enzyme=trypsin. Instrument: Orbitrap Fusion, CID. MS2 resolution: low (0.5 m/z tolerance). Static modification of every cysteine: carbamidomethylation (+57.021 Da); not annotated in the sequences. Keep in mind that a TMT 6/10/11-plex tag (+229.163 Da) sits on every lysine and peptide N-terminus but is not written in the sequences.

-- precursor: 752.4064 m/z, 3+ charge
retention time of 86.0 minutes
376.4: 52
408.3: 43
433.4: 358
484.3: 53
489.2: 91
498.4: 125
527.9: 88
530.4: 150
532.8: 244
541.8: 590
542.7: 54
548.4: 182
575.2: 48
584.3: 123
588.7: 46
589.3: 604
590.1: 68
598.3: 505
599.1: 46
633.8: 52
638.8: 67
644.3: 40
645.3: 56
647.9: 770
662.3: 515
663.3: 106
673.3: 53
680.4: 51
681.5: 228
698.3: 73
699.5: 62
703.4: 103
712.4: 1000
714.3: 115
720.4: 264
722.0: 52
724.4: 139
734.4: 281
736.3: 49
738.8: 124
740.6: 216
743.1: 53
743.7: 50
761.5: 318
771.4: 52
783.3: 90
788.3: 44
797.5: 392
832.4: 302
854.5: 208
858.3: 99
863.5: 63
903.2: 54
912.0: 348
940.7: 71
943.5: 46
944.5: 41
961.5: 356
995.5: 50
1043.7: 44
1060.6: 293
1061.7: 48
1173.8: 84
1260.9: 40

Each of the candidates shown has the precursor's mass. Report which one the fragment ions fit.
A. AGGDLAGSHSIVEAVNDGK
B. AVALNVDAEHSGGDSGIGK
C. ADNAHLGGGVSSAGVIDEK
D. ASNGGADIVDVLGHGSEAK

A, AGGDLAGSHSIVEAVNDGK. How many b and y ions does each candidate match? 27 for A, 8 for B, 10 for C and 4 for D.

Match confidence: 0.99
Fragment assignments: 376.4 is y1, 433.4 is y2, 489.2 is b9-18^2, 498.4 is b9^2, 530.4 is b4, 541.8 is b10^2, 548.4 is y3, 589.3 is b11-18^2, 598.3 is b11^2, 647.9 is b12^2, 662.3 is y4, 663.3 is y4 M+1, 703.4 is b13-18^2, 712.4 is b13^2, 714.3 is b6, 743.1 is y12^2, 761.5 is y5, 797.5 is b15^2, 832.4 is y6, 854.5 is b16^2 or y15-18^2, 863.5 is y15^2, 912.0 is b17^2, 943.5 is y7-18, 961.5 is y7, 995.5 is b9, 1060.6 is y8, 1061.7 is y8 M+1, 1173.8 is y9, 1260.9 is y10